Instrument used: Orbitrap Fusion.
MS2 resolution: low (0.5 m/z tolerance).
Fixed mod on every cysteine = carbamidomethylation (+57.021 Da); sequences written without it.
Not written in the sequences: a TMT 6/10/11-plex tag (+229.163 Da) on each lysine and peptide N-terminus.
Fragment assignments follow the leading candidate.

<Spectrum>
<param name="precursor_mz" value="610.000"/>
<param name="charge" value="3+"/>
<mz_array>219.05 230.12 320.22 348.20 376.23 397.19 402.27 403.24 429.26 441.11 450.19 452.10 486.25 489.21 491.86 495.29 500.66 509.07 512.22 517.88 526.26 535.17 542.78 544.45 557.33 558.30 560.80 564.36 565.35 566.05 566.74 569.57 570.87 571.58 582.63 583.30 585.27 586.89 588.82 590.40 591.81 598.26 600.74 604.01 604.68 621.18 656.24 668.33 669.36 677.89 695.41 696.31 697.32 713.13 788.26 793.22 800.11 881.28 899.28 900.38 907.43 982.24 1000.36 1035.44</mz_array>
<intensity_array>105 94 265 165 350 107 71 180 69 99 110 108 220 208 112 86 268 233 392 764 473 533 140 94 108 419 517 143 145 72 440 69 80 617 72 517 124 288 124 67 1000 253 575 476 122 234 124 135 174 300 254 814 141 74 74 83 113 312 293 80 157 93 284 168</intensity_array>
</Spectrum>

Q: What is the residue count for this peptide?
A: The peptide is 12 residues long.

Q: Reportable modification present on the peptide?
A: Modified: yes (phosphorylation on S10).

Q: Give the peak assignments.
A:
376.23: y1+
397.19: b6++ or y4++
429.26: b2+
486.25: b3+
489.21: y2+
558.30: y3-H3PO4+
565.35: b4-H2O+
566.74: y7++
583.30: b4+
586.89: b9++
604.01: parent-H2O+++
656.24: y3+
677.89: b11-H3PO4++
695.41: y4-H3PO4+
696.31: b5+
697.32: b5+ 13C
793.22: y4+ or b6+
907.43: b7+
1035.44: y6+ or b8+

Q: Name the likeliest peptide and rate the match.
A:
1. AQGPLPNQHS[Phospho]LK	0.99

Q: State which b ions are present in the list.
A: b2, b3, b4, b5, b7 and b9.

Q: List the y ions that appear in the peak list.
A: y1, y2, y3 and y7.